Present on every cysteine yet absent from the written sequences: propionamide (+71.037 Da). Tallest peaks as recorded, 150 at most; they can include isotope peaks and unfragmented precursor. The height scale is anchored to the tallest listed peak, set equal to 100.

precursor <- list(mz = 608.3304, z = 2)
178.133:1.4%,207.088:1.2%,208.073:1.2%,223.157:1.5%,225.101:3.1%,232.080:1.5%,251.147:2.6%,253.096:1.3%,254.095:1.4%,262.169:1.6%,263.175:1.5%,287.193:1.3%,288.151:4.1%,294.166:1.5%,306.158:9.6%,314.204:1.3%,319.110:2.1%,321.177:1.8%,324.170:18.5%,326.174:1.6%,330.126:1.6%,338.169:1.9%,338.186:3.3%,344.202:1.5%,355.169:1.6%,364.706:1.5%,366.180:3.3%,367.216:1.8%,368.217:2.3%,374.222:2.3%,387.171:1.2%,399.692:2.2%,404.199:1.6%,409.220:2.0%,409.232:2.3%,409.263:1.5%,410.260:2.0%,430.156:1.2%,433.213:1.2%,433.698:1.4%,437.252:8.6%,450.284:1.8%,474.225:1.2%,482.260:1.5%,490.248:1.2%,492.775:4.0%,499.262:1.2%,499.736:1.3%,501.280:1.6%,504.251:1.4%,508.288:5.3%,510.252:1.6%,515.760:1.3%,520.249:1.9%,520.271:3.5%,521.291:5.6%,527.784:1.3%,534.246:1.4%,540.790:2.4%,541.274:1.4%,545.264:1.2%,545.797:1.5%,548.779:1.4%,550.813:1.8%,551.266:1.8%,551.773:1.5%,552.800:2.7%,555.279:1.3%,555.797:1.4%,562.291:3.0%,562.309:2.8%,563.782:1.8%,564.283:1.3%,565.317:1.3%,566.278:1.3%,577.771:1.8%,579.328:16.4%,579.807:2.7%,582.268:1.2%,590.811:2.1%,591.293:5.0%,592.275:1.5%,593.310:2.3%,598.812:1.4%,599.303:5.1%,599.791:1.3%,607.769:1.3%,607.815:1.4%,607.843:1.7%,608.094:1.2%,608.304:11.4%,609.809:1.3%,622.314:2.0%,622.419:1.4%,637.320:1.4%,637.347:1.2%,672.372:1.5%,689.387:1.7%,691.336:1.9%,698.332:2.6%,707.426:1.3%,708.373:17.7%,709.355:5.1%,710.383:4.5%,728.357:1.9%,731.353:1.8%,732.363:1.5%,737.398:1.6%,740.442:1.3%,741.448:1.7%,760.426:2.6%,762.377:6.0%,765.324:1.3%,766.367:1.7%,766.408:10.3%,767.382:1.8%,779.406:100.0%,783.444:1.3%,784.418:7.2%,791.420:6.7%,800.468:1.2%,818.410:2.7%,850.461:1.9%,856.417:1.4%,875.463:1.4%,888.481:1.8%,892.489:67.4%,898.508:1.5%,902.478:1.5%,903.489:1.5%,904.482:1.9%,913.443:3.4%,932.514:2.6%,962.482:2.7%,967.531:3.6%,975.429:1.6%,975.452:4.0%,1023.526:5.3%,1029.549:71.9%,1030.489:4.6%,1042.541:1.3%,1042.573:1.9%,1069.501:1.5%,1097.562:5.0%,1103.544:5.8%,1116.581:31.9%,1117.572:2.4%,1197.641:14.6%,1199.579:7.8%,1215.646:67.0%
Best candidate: VSHLESM[+15.9949]LRK
Probability: 0.99
Competing matches: none found
PTMs: oxidation on M7; Calculated monoisotopic mass: 1214.6441 Da; Precursor error: +1.7 ppm; Intensity explained: 50%; Neutral mass: 1214.646 Da
Assignments: {"223.157": "int. HL-CO", "251.147": "int. HL", "306.158": "b3-H2O", "437.252": "b4", "762.377": "y6-NH3", "779.406": "y6", "875.463": "y7-NH3", "892.489": "y7", "913.443": "b8", "1029.549": "y8", "1116.581": "y9", "1215.646": "p"}

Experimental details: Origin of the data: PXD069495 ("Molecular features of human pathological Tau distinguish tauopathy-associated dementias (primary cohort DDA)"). The biological source of the sample is Homo sapiens. Conditions of this sample: material: cerebral cortex; clinical group: chronic traumatic encephalopathy; extract: sarkosyl-insoluble fraction. For digestion, trypsin was used. Instrument: timsTOF Pro.